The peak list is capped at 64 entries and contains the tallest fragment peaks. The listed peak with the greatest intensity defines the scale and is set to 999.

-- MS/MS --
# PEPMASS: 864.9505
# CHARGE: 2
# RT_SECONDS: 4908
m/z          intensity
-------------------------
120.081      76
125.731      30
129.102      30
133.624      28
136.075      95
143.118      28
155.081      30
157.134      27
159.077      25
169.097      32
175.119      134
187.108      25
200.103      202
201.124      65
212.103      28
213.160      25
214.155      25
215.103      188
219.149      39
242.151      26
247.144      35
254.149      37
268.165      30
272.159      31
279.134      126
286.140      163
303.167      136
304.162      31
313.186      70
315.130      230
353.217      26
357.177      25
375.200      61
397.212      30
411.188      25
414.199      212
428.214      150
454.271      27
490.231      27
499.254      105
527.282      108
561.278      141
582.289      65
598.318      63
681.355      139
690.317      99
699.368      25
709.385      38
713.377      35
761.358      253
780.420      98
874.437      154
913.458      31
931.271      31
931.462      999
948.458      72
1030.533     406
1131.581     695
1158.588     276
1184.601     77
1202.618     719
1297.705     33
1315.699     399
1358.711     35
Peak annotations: 175.119 -> y1 +R; 304.162 -> y2 +E; 375.200 -> y3 +A; 561.278 -> y4 +W; 690.317 -> y5 +E; 761.358 -> y6 +A; 874.437 -> y7 +L; 931.462 -> y8 +G; 1030.533 -> y9 +V; 1131.581 -> y10 +T; 1202.618 -> y11 +A; 1315.699 -> y12 +L; 215.103 -> b2 +VD; 286.140 -> b3 +A; 414.199 -> b4 +Q; 527.282 -> b5 +L; 598.318 -> b6 +A; 699.368 -> b7 +T; 913.458 -> y8-H2O; 1184.601 -> y11-H2O; 713.377 -> y13-H2O^2; 681.355 -> b7-H2O; 780.420 -> b8-H2O; 187.108 -> a2; 200.103 -> int. AQ; 201.124 -> int. TV; 214.155 -> int. QL-CO; 242.151 -> int. QL; 254.149 -> int. ATV-H2O; 272.159 -> int. ATV; 313.186 -> int. AQL; 315.130 -> int. DAQ; 428.214 -> int. DAQL
Rank 1: VDAQLATVGLAEWAER
Match probability: 0.99
Modifications: none
Calculated monoisotopic mass: 1727.8842 Da
Precursor mass error: +1.3 ppm
Cleavages seen: 14 of 15
Source protein: ABC transporter related protein (Pden_1901, A1B3A2)
Residues the ladder does not order: V1-D2

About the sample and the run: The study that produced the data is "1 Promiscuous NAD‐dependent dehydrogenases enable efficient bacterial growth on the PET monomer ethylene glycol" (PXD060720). The sample comes from Paracoccus denitrificans SD1. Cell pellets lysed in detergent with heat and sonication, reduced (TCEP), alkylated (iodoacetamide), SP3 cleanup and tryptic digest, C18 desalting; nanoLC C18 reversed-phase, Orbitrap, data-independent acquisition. Sample conditions: material: cells. Protease used: trypsin. The instrument was Orbitrap Exploris 480, and the fragmentation method was HCD.